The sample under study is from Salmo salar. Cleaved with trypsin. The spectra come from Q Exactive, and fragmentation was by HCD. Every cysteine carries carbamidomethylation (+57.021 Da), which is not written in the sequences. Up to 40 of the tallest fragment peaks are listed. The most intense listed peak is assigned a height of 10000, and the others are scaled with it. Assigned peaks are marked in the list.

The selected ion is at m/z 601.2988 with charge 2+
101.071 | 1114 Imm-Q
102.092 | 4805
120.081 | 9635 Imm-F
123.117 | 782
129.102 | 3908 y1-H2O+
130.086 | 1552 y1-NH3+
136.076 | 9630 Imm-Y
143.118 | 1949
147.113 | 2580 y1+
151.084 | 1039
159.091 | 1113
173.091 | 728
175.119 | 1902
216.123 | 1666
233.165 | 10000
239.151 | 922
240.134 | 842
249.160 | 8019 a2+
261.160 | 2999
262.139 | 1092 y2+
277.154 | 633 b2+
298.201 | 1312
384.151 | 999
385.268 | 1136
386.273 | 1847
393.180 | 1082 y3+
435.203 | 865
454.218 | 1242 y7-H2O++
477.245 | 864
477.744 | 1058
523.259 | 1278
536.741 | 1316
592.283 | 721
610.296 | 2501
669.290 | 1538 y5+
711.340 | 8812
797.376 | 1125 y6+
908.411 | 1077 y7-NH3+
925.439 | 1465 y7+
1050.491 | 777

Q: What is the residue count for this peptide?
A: Residue count: 9.

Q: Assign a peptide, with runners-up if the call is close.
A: YIQKFEMDK
ID confidence: 0.99

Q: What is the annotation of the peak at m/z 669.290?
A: It is y5+ at m/z 669.290: the last 5 residues (FEMDK), charge 1+.

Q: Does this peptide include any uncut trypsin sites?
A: Missed after K4; count 1.

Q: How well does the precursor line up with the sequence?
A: The m/z calculates to 601.2997, so the error is -1.5 ppm.